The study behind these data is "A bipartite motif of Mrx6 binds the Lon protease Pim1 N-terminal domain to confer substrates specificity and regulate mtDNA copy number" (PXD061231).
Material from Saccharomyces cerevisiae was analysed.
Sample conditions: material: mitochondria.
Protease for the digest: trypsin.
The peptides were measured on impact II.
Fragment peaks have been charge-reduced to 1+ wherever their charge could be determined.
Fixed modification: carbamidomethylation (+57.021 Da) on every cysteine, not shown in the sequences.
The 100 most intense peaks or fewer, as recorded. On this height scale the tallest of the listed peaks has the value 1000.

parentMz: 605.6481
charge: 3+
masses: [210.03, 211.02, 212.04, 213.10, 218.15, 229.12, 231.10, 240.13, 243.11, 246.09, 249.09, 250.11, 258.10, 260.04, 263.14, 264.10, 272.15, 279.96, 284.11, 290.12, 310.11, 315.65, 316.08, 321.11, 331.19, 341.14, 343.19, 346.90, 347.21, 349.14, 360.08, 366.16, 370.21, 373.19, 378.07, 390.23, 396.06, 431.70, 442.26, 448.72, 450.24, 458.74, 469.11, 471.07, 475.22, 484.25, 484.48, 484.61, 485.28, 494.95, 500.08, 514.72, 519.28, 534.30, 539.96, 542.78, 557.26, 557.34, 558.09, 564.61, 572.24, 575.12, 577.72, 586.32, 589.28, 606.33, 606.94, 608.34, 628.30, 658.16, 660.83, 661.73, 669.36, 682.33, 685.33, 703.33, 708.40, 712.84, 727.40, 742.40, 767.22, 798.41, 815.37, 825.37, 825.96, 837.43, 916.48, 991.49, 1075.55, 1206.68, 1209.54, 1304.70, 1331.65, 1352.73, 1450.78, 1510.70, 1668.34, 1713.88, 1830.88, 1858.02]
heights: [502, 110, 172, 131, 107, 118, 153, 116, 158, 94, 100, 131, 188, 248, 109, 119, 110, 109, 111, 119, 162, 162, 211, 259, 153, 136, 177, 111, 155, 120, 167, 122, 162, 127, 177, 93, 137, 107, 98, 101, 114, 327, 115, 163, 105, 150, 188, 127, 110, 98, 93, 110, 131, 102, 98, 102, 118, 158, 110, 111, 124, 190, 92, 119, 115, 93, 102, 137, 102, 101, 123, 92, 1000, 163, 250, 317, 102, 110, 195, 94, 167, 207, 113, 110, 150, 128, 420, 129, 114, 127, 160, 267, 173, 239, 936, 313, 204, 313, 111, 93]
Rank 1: TCQISLPVPDQVSKDK, 90%
Theoretical neutral mass: 1813.9244 Da
Precursor mass error: -1.1 ppm
Bond coverage: 4 of 15
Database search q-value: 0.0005
Measured neutral mass: 1813.922 Da
Annotated peaks: y3 at 390.23; y8 at 916.48; y8²⁺ at 458.74; y15 at 1713.88; b6 at 703.33; b5-H2O at 572.24; b6-H2O at 685.33